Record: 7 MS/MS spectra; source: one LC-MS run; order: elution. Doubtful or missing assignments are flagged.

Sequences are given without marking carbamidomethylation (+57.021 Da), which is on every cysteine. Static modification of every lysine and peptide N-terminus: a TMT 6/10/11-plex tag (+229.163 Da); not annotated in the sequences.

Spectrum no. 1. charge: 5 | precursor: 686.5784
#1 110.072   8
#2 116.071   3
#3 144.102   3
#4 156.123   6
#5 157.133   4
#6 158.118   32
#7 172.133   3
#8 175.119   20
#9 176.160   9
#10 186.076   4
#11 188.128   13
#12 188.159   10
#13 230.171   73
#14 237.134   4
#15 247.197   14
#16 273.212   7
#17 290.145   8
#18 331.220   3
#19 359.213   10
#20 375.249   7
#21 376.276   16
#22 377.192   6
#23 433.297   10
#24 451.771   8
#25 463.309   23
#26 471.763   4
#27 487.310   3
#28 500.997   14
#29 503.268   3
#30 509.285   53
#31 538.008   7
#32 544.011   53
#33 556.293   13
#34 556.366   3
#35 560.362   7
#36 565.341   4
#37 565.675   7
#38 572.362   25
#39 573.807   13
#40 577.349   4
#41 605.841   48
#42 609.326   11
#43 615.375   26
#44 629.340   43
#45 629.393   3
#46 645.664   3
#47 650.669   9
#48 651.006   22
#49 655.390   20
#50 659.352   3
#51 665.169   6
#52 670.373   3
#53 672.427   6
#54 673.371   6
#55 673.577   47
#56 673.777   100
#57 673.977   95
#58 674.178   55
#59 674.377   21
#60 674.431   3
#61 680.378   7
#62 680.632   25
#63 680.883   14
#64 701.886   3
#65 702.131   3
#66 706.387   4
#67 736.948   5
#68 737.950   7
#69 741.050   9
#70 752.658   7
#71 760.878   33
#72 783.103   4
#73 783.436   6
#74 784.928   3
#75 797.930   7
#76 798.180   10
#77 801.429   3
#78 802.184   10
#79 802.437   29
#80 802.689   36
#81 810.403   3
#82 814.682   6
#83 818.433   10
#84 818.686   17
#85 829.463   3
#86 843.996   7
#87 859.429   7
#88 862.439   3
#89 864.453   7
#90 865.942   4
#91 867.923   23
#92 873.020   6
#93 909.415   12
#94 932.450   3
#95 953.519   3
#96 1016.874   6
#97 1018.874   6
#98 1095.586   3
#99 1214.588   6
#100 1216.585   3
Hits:
  EGKEDEASTDVDEKPKETM[Oxidation]K with an M+1 precursor (0.85)
  anything else (0.15)
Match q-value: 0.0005; Order taken from the database: G2-E4, S8-D10, P15-M19
Peak annotations: 230.171: whole tag, 331.220: a1, 359.213: b1, 376.276: y1, 451.771: b4^2+, 509.285: b5^2+, 560.362: y3-CH4SO, 565.341: y8^3+, 565.675: y8^3+ M+1, 573.807: b6^2+, 609.326: b7^2+, 673.577: parent-CH4SO^5+, 673.777: parent-CH4SO^5+ M+1, 673.977: parent-CH4SO^5+ M+2, 674.178: parent-CH4SO^5+ M+3, 741.050: b14^3+, 760.878: b10^2+, 810.403: b11^2+, 867.923: b12^2+, 932.450: b13^2+

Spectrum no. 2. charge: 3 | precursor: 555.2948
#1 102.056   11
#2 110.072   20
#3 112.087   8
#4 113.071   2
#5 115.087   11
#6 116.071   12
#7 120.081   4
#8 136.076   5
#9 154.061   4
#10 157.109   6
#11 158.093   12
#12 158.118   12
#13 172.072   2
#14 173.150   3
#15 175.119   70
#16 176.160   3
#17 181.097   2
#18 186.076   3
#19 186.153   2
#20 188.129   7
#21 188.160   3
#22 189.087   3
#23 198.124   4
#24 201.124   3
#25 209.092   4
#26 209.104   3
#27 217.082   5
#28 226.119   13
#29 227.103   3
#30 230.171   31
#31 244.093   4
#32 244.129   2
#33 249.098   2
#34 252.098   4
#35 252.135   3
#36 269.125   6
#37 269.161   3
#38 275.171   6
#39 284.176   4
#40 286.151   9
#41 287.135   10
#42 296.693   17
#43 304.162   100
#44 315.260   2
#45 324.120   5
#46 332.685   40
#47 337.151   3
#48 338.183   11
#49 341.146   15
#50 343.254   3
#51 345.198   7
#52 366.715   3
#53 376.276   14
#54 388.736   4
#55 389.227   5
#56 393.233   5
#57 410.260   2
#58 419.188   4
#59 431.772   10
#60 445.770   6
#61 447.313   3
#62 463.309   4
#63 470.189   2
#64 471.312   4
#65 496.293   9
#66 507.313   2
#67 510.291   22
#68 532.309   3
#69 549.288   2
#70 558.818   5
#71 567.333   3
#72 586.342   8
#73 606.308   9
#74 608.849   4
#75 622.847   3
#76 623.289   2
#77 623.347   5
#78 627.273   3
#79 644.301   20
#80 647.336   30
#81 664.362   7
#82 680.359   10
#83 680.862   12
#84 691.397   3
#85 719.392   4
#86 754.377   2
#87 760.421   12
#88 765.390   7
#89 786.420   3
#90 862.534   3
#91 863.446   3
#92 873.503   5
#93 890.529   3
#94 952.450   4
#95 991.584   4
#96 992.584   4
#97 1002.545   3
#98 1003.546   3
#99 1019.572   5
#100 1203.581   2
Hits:
  YRDILEPQDER with an M+1 precursor (0.99)
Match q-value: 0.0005; Order taken from the database: none
Peak annotations: 102.056: immonium E, 112.087: immonium R-NH3, 136.076: immonium Y, 157.109: y1-H2O, 158.093: y1-NH3, 175.119: y1, 198.124: int(PQ-CO), 209.092: int(EP-H2O), 226.119: int(PQ), 227.103: int(EP), 230.171: whole tag, 244.093: int(QD), 275.171: b2^2+, 286.151: y2-H2O, 287.135: y2-NH3, 304.162: y2, 332.685: b3^2+, 341.146: int(PQD), 389.227: b4^2+, 393.233: b1, 419.188: y3, 445.770: b5^2+, 470.189: int(EPQD), 510.291: b6^2+, 532.309: b2-NH3, 549.288: parent-NH3^3+, 558.818: b7^2+, 622.847: b8^2+, 623.347: b8^2+ M+1, 627.273: y5-NH3, 644.301: y5, 647.336: b3-NH3, 664.362: b3, 680.359: b9^2+, 680.862: b9^2+ M+1, 760.421: b4-NH3, 862.534: a5, 873.503: b5-NH3, 890.529: b5, 991.584: a6, 992.584: a6 M+1, 1002.545: b6-NH3, 1003.546: b6-NH3 M+1, 1019.572: b6

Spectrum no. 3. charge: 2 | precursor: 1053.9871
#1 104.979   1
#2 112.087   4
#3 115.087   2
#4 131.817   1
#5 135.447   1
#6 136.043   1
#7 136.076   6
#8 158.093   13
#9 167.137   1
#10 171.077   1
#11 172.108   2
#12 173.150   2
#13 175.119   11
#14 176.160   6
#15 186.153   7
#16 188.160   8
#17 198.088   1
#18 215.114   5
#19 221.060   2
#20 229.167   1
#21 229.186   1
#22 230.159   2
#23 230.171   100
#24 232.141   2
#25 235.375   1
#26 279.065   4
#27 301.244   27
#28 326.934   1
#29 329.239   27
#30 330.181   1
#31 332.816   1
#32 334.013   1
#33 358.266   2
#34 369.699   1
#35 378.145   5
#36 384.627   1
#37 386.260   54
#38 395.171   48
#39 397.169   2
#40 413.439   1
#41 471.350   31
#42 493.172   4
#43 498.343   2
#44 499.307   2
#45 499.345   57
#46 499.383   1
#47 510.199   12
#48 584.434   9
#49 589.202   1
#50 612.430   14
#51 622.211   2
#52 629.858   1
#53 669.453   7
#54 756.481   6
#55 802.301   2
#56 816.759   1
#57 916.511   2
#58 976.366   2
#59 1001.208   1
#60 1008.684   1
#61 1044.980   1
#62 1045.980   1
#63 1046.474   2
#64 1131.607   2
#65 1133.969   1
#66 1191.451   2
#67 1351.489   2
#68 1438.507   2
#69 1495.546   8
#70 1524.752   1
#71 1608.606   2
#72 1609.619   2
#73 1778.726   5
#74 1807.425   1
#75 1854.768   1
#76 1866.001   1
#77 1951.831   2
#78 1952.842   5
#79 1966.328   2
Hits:
  VGLIGSCTNSSYEDM[Dioxidation]GR (0.90)
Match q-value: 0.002; Order taken from the database: T8-N9, Y12-E13
Peak annotations: 112.087: immonium R-NH3, 136.076: immonium Y, 158.093: y1-NH3, 175.119: y1, 215.114: y2-NH3, 221.060: int(M[Dioxidation]G), 230.171: whole tag, 232.141: y2, 279.065: int(DM[Dioxidation]), 301.244: a1, 329.239: b1, 358.266: a2, 378.145: y3-NH3, 386.260: b2, 395.171: y3, 471.350: a3, 493.172: y4-NH3, 499.345: b3, 510.199: y4, 584.434: a4, 612.430: b4, 622.211: y5-NH3, 669.453: b5, 756.481: b6, 802.301: y6, 916.511: b7, 976.366: y8, 1044.980: parent-H2O^2+, 1131.607: b9, 1191.451: y10, 1351.489: y11, 1438.507: y12, 1495.546: y13, 1778.726: y16

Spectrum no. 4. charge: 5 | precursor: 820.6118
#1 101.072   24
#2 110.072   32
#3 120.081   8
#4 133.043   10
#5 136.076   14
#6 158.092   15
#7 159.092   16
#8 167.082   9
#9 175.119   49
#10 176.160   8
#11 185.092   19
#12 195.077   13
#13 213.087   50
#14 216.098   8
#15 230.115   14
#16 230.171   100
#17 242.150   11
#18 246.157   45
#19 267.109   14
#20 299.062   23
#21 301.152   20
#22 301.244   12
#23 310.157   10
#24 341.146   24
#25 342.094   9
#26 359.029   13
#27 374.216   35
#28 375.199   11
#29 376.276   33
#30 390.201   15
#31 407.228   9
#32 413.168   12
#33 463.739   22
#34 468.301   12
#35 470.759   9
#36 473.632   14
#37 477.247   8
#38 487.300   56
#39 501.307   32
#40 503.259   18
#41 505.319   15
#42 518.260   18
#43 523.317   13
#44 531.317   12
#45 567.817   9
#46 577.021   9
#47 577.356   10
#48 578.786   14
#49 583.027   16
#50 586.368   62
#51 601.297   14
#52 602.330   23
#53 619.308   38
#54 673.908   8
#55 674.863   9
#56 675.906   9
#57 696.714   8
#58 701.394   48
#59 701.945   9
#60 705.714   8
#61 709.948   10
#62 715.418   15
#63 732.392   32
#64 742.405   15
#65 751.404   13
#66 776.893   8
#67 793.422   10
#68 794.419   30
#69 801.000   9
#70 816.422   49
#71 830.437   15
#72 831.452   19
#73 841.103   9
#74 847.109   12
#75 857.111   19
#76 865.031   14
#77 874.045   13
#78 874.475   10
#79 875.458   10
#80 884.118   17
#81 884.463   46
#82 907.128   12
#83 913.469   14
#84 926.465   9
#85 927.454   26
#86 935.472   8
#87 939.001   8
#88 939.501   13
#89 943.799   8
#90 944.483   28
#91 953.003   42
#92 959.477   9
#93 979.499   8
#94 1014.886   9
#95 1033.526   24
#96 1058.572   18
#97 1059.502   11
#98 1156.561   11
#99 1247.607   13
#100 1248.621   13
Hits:
  CQTLVSDVDYKHPLHEWTCLPDQN[Deamidated]DVIQAR with an M+2 precursor (0.90)
Order taken from the database: V5-D7, V8-D9, Y10-H12, P13-L14, W17-L20
Peak annotations: 101.072: immonium Q, 110.072: immonium H, 133.043: immonium C(cam), 136.076: immonium Y, 158.092: y1-NH3, 159.092: immonium W, 175.119: y1, 185.092: int(PD-CO), 213.087: int(PD), 230.115: int(QT), 230.171: whole tag, 242.150: int(IQ), 246.157: y2, 267.109: int(HE), 341.146: int(PDQ), 374.216: y3, 390.201: b1, 463.739: y8-H2O^2+, 477.247: int(PLHE), 487.300: y4, 518.260: b2, 578.786: y10^2+, 586.368: y5, 601.297: b3-H2O, 619.308: b3, 701.394: y6, 705.714: b14^3+, 732.392: b4, 751.404: b15^3+, 794.419: b16^3+, 816.422: y7, 926.465: y8-H2O, 927.454: y8-NH3, 944.483: y8, 953.003: b12^2+, 1033.526: b7, 1059.502: y9, 1156.561: y10, 1247.607: b9, 1248.621: b9 M+1

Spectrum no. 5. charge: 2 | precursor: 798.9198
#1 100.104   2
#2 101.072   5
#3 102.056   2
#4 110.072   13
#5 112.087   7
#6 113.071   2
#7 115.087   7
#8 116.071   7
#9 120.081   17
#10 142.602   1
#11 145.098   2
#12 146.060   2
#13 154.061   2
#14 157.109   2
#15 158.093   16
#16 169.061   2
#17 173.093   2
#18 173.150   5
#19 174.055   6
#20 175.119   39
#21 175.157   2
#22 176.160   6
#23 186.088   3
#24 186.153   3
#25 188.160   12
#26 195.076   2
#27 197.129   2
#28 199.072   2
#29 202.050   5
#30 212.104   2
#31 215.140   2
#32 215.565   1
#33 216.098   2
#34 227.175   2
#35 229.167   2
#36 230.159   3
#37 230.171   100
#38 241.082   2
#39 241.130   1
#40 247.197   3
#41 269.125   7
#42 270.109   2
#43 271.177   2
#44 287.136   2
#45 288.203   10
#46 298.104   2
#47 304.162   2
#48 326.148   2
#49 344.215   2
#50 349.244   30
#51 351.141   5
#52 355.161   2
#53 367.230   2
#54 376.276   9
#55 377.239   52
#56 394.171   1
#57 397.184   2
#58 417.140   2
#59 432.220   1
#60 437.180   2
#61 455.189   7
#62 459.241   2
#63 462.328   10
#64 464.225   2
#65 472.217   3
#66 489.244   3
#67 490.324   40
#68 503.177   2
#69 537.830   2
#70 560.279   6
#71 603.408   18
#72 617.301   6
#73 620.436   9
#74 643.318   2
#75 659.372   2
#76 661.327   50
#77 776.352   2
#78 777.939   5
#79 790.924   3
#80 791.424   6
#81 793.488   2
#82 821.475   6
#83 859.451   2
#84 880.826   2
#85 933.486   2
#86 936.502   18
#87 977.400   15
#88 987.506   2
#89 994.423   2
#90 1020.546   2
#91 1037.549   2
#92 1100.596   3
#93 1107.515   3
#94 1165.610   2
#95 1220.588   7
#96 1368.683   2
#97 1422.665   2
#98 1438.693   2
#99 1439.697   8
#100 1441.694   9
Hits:
  FLIW[Dioxidation]DTAGQER (0.90)
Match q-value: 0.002; Order taken from the database: none
Peak annotations: 101.072: immonium Q, 102.056: immonium E, 112.087: immonium R-NH3, 120.081: immonium F, 145.098: int(TA-CO), 157.109: y1-H2O, 158.093: y1-NH3, 173.093: int(TA), 175.119: y1, 186.088: int(GQ), 227.175: int(LI), 230.171: whole tag, 287.136: y2-NH3, 304.162: y2, 349.244: a1, 377.239: b1, 432.220: y3, 462.328: a2, 472.217: y4-NH3, 489.244: y4, 490.324: b2, 560.279: y5, 603.408: b3, 643.318: y6-H2O, 661.327: y6, 776.352: y7, 821.475: b4, 936.502: b5, 977.400: y8-NH3, 994.423: y8, 1037.549: b6, 1107.515: y9, 1165.610: b8, 1220.588: y10

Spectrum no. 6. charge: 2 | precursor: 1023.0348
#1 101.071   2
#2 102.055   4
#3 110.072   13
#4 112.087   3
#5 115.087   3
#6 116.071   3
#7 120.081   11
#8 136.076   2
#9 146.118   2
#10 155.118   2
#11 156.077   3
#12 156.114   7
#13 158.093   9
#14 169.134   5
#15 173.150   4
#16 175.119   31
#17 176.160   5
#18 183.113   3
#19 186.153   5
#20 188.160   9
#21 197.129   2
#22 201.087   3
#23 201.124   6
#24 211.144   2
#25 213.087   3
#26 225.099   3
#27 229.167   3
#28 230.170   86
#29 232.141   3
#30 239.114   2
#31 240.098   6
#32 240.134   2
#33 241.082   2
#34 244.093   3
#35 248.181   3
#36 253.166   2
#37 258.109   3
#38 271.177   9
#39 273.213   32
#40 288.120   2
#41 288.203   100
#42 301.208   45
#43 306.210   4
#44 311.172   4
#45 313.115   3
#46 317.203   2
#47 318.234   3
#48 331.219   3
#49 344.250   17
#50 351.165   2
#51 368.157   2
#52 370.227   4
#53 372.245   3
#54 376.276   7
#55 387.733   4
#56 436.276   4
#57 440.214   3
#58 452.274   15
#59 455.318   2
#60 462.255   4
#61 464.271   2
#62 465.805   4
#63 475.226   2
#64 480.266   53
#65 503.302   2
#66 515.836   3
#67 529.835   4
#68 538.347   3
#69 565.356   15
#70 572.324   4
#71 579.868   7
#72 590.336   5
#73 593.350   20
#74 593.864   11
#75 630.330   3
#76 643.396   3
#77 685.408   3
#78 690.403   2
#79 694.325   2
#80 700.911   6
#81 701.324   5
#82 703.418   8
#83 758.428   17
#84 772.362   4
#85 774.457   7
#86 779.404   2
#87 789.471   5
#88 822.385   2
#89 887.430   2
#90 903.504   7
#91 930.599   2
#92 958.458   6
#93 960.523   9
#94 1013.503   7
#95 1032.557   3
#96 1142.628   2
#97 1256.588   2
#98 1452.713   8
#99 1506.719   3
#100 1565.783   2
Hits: no peptide assigned

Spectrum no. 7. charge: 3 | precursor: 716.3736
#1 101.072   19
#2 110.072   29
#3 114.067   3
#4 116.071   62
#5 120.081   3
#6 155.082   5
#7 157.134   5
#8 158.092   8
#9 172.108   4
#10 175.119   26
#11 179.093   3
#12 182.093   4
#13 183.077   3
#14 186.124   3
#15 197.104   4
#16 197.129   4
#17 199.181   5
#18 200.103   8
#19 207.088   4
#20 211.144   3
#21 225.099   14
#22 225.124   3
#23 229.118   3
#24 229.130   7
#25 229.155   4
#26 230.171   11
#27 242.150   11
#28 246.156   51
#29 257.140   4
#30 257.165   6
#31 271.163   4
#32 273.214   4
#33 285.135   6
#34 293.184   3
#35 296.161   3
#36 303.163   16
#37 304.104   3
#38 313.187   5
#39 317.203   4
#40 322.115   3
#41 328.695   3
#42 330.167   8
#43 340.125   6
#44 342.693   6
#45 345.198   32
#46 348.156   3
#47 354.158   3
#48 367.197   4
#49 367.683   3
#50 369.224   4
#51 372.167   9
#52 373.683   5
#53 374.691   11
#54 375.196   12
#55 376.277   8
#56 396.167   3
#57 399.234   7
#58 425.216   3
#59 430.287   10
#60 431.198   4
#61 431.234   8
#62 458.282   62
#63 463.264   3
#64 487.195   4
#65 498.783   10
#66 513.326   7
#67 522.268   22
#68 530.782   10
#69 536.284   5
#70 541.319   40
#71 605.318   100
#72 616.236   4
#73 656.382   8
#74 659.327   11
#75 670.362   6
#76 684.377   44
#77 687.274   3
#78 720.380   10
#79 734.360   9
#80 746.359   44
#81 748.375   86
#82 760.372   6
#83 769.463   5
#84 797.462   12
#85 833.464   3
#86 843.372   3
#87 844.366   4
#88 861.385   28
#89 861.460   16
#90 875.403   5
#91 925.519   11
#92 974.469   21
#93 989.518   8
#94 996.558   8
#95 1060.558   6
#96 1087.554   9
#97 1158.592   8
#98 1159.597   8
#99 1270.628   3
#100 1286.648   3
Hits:
  DLM[Oxidation]E[Methyl]LQALIDSHFEAR (0.90)
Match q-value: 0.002; Order taken from the database: none
Peak annotations: 101.072: immonium Q, 110.072: immonium H, 120.081: immonium F, 158.092: y1-NH3, 172.108: int(QA-CO), 175.119: y1, 197.104: int(SH-CO), 200.103: int(QA), 207.088: int(SH-H2O), 225.099: int(SH), 229.118: int(ID), 229.130: y2-NH3, 230.171: whole tag, 242.150: int(LQ), 246.156: y2, 257.140: int(HF-CO), 285.135: int(HF), 313.187: int(LQA), 317.203: a1, 322.115: int(DSH-H2O), 330.167: y5^2+, 340.125: int(DSH), 345.198: b1, 348.156: int(FEA), 354.158: int(SHF-H2O), 372.167: int(SHF), 373.683: y6^2+, 375.196: y3, 430.287: a2, 431.198: y7^2+, 458.282: b2, 487.195: int(DSHF), 522.268: y4, 541.319: b3-CH4SO, 605.318: b3, 659.327: y5, 684.377: b4-CH4SO, 720.380: a4, 746.359: y6, 748.375: b4, 797.462: b5-CH4SO, 833.464: a5, 843.372: y7-H2O, 844.366: y7-NH3, 861.385: y7, 861.460: b5, 925.519: b6-CH4SO, 974.469: y8, 989.518: b6, 996.558: b7-CH4SO, 1060.558: b7, 1087.554: y9, 1158.592: y10, 1159.597: y10 M+1, 1286.648: y11

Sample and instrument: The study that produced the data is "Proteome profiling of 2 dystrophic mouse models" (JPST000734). The sample under study is from Mus musculus. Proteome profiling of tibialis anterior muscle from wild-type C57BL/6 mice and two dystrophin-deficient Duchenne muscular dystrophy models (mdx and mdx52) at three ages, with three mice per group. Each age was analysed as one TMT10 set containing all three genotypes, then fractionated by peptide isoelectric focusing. Sample conditions: strain: C57BL/6 background; material: tibialis anterior muscle; health: mixed: healthy and Duchenne muscular dystrophy models; time: 80 weeks of age; multiplexed genotypes: wild type, mdx, mdx52 (3 mice each); fraction: IEF fraction 40. The digest was prepared with trypsin. Peptides were fragmented with HCD and the spectra were recorded on Q Exactive.